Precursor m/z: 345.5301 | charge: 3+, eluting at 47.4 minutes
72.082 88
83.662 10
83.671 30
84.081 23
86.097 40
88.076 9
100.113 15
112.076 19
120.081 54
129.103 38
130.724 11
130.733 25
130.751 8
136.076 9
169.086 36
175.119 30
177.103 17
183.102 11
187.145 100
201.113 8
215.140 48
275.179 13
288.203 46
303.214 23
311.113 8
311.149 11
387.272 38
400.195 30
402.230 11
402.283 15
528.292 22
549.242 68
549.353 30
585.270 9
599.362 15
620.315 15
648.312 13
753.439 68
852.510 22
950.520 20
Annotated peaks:
  175.119 y1 +R
  288.203 y2 +L
  387.272 y3 +V
  549.242 b5
  648.312 b6 +V
  620.315 a6
  72.082 imm V
  86.097 imm L/I
  136.076 imm Y
Potential peptides: {"GRYGDVVLR": 0.99}
PTMs: none | Chemical formula: C45H75N15O13 | Matched intensity: 31% | Bonds covered: 4 of 8 | Neutral mass: 1033.568 Da
Probable co-eluting peptide: GRADKVGFFVKR/4 at m/z 345.70, with y2 303.214, b4 400.195, y3 402.283, b5 528.292, y4 549.353, y6 753.439, y7 852.510

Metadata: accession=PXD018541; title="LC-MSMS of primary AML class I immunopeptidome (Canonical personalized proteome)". The sample was sourced from Homo sapiens. Sample details: material: xenograft tumor from NSG mouse; clinical group: acute myeloid leukemia; extract: MHC class I peptides. The spectra come from peptides that were not subjected to protease digestion. Data acquired on Q Exactive HF.